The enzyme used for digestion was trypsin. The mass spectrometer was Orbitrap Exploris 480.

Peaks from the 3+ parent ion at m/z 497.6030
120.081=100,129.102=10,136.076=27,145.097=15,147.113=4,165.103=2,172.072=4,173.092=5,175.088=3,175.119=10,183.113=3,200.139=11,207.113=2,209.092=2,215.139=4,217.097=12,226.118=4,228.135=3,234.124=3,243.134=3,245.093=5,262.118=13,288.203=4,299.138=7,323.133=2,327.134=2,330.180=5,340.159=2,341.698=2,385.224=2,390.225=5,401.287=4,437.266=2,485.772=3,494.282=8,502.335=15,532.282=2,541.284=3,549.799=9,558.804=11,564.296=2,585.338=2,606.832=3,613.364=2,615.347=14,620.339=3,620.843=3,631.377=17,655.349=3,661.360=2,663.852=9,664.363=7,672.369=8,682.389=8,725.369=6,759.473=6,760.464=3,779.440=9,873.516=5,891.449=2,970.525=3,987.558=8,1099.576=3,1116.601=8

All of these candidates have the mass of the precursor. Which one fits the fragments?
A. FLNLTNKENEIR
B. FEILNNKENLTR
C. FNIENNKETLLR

C
Compare the matched b and y ions: 5 for A, 2 for B and 15 for C.

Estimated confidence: secure
Explained peaks: y1 at 175.119, y2 at 288.203, y3 at 401.287, y4 at 502.335, y5 at 631.377, y6 at 759.473, y7 at 873.516, y7 2+ at 437.266, y8 at 987.558, y8 2+ at 494.282, y9 at 1116.601, y9 2+ at 558.804, y10 2+ at 615.347, y11 2+ at 672.369, b2 at 262.118, y5-H2O at 613.364, y8-NH3 at 970.525, y8-NH3 2+ at 485.772, y9-NH3 at 1099.576, y9-H2O 2+ at 549.799, y10-NH3 2+ at 606.832, y11-NH3 2+ at 663.852, b2-NH3 at 245.093, a2 at 234.124, int. NI-CO at 200.139, int. TL at 215.139, int. NI at 228.135, int. IE at 243.134, Imm-F at 120.081